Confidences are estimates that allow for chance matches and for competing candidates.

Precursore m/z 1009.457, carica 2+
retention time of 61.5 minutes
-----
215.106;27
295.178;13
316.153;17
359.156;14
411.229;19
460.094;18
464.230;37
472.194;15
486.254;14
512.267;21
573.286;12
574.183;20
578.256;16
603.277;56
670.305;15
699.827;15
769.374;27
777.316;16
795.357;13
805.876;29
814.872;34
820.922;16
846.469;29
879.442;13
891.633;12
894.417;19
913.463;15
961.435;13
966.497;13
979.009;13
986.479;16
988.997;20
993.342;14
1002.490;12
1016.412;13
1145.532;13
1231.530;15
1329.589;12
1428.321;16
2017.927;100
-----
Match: DVTLN(deam)GSVSQMYQEMASR with an M+1 precursor - 0.30; else anything else - 0.70
Interpreted peaks: y4 = 464.230; y11 = 1329.589; b2 = 215.106; b3 = 316.153; b10 = 1002.490; y12-H2O 2+ = 699.827; b4-H2O = 411.229; b7-H2O = 670.305; b8-H2O = 769.374

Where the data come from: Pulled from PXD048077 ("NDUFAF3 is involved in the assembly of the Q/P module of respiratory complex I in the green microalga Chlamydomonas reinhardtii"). Derived from Chlamydomonas reinhardtii. Conditions of this sample: material: purified mitochondria; extract: immunoprecipitation eluate. Protein digestion was performed with trypsin. Source instrument: Q Exactive.